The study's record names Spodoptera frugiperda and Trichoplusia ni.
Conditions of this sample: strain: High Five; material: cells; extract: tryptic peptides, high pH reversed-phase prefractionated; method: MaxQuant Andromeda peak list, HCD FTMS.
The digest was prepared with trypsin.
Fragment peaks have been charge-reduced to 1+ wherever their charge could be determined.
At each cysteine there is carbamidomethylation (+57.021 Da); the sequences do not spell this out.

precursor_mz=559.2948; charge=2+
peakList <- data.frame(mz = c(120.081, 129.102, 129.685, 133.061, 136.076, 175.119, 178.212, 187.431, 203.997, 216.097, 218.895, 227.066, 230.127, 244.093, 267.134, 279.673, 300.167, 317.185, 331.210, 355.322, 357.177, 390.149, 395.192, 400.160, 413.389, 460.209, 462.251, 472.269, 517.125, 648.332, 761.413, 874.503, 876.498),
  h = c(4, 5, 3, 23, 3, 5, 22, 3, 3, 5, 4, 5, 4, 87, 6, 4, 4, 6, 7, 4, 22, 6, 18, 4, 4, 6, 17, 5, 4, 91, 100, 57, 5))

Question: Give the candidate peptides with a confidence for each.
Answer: DQILWMVGR (almost certain, 99%)

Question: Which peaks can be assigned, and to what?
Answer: 175.119 y1, 331.210 y3, 462.251 y4, 648.332 y5, 761.413 y6, 874.503 y7, 244.093 b2, 357.177 b3, 227.066 b2-NH3, 216.097 a2

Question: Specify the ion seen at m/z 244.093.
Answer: That's b2 at m/z 244.093, in other words the first 2 residues (DQ), charge 1+.